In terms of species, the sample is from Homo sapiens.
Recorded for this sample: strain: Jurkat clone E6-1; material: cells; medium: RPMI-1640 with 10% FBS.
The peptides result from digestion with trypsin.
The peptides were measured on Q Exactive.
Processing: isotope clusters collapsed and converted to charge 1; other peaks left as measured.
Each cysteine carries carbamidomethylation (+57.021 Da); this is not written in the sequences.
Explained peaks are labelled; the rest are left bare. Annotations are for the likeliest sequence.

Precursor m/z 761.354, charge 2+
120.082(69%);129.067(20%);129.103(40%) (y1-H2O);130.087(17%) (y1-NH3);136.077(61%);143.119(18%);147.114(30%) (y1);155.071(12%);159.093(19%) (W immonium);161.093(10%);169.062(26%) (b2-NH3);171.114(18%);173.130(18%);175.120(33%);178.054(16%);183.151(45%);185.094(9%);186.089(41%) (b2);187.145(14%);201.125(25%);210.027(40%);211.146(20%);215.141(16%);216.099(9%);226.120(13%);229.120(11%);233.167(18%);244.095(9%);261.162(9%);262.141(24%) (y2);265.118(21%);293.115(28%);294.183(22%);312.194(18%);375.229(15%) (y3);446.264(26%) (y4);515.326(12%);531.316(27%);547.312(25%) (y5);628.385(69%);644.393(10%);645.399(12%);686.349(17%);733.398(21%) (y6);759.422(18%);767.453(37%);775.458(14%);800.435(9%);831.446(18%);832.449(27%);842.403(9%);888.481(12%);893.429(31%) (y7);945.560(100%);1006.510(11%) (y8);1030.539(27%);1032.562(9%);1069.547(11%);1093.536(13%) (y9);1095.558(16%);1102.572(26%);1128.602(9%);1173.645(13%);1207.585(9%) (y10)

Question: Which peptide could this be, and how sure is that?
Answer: GQENSLCWTALDK - 0.99

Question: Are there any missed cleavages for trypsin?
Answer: It has none.

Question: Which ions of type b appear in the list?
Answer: b2.

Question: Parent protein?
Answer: 5'-3' exoribonuclease 1 (XRN1, Q8IZH2), residues 392 to 404.

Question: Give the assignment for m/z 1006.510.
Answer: It is y8 at m/z 1006.510: the last 8 residues (LCWTALDK), charge 1+.